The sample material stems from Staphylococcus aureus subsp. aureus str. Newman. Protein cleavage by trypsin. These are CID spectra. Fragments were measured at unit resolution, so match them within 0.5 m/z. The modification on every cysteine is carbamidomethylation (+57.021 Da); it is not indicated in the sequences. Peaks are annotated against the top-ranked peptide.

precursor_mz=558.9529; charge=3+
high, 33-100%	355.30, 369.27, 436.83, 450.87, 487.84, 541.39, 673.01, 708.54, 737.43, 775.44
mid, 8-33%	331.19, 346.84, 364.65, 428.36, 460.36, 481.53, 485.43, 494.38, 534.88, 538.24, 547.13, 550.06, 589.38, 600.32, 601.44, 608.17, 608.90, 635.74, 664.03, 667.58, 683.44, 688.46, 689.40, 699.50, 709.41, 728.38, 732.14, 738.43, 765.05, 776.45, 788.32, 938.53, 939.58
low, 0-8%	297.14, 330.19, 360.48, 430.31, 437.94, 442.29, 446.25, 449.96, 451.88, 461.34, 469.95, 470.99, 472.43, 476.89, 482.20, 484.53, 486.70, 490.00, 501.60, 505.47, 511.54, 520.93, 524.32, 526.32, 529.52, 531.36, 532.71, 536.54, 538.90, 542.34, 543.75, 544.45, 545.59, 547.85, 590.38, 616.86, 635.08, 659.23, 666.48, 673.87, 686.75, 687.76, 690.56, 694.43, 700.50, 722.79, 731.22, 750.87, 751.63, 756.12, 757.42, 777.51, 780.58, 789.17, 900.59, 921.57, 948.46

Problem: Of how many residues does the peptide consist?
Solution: Residues: 14.

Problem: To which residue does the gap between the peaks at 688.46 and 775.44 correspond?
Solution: For a gap of 86.98, the match is serine (S), with residue mass 87.03.

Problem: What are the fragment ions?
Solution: {"331.19": "y3 +AIK", "460.36": "y4 +E", "589.38": "y5 +E", "688.46": "y6 +V", "775.44": "y7 +S", "938.53": "y8 +Y", "538.24": "y9 2+ +H", "487.84": "y12 3+ +RTQ", "788.32": "y13 2+ +D", "600.32": "b5", "737.43": "b6 +H", "369.27": "b6 2+", "450.87": "b7 2+ +Y", "494.38": "b8 2+ +S", "673.01": "b11 2+ +VEE", "708.54": "b12 2+ +A", "765.05": "b13 2+ +I", "485.43": "b8-H2O 2+", "534.88": "b9-H2O 2+", "664.03": "b11-H2O 2+", "699.50": "b12-H2O 2+", "461.34": "y4 13C", "590.38": "y5 13C", "601.44": "b5 13C", "689.40": "y6 13C", "738.43": "b6 13C", "776.45": "y7 13C", "939.58": "y8 13C"}

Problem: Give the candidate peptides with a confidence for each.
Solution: VDRTQHYSVEEAIK
Probability correct: 0.99